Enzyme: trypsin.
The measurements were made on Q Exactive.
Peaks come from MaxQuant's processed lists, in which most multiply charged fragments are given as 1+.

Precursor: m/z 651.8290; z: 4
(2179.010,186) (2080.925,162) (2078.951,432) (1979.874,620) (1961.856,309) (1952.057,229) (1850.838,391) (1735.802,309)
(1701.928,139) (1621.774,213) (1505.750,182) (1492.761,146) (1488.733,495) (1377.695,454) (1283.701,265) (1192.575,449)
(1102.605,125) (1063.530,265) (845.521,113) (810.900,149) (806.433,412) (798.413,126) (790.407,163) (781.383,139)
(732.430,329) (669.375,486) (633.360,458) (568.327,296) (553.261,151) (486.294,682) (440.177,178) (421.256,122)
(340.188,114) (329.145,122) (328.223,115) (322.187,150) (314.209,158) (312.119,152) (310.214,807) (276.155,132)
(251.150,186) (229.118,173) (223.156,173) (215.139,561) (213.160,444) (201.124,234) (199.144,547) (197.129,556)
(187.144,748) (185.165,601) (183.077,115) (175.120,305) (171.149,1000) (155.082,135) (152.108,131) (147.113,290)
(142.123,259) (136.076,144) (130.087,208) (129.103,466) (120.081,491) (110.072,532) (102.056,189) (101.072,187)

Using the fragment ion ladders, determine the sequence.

The neutral mass calculated from the precursor m/z 651.8290 and charge 4+ is 2603.287 Da.

The y ions, taken from the C-terminus, build up from water plus a proton (19.018):
y1 175.120: +156.102 = R
y2 322.187: +147.067 = F
y3 421.256: +99.069 = V
y4 568.327: +147.071 = F
y5 669.375: +101.048 = T
y6 806.433: +137.058 = H
y8 1063.530: +257.097 = a gap (could be A + W, or C(+57.02) + P, or E + Q, in either order)
y9 1192.575: +129.045 = E
y11 1377.695: +185.120 = a gap (could be G + K, in either order)
y12 1505.750: +128.055 = Q
y14 1735.802: +230.052 = maybe D + D
y15 1850.838: +115.036 = D
y16 1979.874: +129.036 = E
y17 2078.951: +99.077 = V
Final y -> MH+: 525.34 = residues left unassigned

b series read N-terminus first; origin at a proton (1.007):
b2 215.139: +214.132 = a gap (could be L/I + T, in either order)
b3 328.223: +113.084 = L/I

From b 328.223, y 2078.951 and the neutral mass: 198.13 = maybe V + V

Reading, N- to C-terminus: [214.132]L[198.13]VED[230.052]Q[185.120]E[257.097]HTFVFR (unresolved stretches are given as masses). Read L as L or I.

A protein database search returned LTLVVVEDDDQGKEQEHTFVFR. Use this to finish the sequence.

LT accounts for the 214.132 gap (calc. 214.132).
VV accounts for the 198.13 gap (calc. 198.137).
DD accounts for the 230.052 gap (calc. 230.054).
GK accounts for the 185.120 gap (calc. 185.116).
QE accounts for the 257.097 gap (calc. 257.101).
Total: 2603.287 Da calculated, 2603.287 Da from the precursor.

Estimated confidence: very strong, 99%
Peak annotations: 101.072 [Imm-Q] | 102.056 [Imm-E] | 110.072 [Imm-H] | 120.081 [Imm-F] | 171.149 [int VV-CO] | 175.120 [y1] | 185.165 [int LV-CO] | 187.144 [a2] | 197.129 [b2-H2O] | 199.144 [int VV] | 201.124 [int VE-CO] | 213.160 [int LV] | 215.139 [b2] | 229.118 [int VE] | 276.155 [y4-NH3²⁺] | 310.214 [b3-H2O] | 314.209 [int TLV] | 322.187 [y2] | 328.223 [b3] | 421.256 [y3] | 568.327 [y4] | 669.375 [y5] | 806.433 [y6] | 810.900 [y13²⁺] | 1063.530 [y8] | 1192.575 [y9] | 1377.695 [y11] | 1488.733 [y12-NH3] | 1505.750 [y12] | 1735.802 [y14] | 1850.838 [y15] | 1961.856 [y16-H2O] | 1979.874 [y16] | 2078.951 [y17]